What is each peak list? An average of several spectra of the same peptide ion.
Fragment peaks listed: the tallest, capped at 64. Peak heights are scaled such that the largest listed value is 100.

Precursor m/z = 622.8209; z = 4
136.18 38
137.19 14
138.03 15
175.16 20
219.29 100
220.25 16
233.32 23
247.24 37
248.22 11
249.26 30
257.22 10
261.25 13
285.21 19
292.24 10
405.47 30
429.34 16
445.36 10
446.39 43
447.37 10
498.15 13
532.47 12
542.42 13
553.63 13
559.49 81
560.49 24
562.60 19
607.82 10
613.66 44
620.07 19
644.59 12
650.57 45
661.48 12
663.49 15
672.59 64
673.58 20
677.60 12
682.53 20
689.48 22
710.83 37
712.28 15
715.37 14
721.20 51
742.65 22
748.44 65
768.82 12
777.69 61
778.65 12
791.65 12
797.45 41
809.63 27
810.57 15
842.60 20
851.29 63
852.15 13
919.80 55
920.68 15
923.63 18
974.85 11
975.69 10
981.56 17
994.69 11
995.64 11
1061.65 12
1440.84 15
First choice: VFLYQHFLSDDEANHLISLAR, probability 99%
Formula: C114H170N30O33 | Calculated mass: 2487.2547 Da | Cleavages seen: 16 of 20 | Order taken from the database: L3-Q5, S18-A20
Identified fragments: 136.18 immonium Y, 175.16 y1, 219.29 a2, 247.24 b2, 405.47 y7++, 429.34 y4-NH3, 446.39 y4, 447.37 y4 isotope, 498.15 y9++, 542.42 y5-NH3, 553.63 y10-H2O++, 559.49 y5, 560.49 y5 isotope, 562.60 y10++, 613.66 y16+++, 620.07 y11++, 672.59 y6, 673.58 y6 isotope, 677.60 y12++, 710.83 b18+++ or y18+++, 721.20 y13++, 777.69 y14++, 797.45 y20+++, 809.63 y7, 810.57 y7 isotope, 851.29 y15++, 919.80 y16++, 923.63 y8, 994.69 y9, 1440.84 y13

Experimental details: Organism: Zea mays. Which fragmentation method? HCD. Expect fragment mass errors of up to 0.5 m/z.